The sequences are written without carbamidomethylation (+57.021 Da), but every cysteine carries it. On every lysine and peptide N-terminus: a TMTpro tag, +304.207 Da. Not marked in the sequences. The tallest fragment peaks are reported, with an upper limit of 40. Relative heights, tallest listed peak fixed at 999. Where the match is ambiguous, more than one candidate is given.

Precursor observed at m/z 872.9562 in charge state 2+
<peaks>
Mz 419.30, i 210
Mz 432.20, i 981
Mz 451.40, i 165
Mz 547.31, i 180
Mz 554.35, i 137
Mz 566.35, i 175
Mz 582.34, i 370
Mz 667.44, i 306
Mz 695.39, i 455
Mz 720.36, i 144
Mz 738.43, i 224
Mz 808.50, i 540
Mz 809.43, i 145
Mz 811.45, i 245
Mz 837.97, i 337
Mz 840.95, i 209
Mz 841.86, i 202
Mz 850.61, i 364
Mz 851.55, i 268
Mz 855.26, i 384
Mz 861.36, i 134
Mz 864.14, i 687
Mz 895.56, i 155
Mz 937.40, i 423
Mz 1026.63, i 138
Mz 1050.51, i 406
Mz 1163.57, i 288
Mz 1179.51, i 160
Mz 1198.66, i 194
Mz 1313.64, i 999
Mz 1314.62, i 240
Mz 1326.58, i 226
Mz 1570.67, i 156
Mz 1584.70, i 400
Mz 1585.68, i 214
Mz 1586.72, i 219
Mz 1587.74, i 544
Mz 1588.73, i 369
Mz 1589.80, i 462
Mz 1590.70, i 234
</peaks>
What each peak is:
432.20 y4
547.31 y5
937.40 y9
1050.51 y10
1163.57 y11
1326.58 y12
419.30 b1
582.34 b2
695.39 b3
808.50 b4
895.56 b5
1198.66 b8
1313.64 b9
1570.67 b12
554.35 a2
667.44 a3
864.14 precursor-18^2+
809.43 b4 iso1
1314.62 b9 iso1
Potential peptides:
  NYLLSSSEDGTVR (confidence 99%)
Elemental formula: C68[13C]7H122N18[15N]2O27; Error: +0.8 ppm; Intensity explained: 56%; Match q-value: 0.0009; Taxon: Homo sapiens; Neutral mass: 1743.898 Da

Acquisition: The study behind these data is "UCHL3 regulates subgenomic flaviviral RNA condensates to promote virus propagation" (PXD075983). The sample was sourced from Homo sapiens. Peptides were produced with trypsin as the protease. Precursors were fragmented using CID; instrument: Q Exactive HF. Fragment tolerance: 0.5 m/z.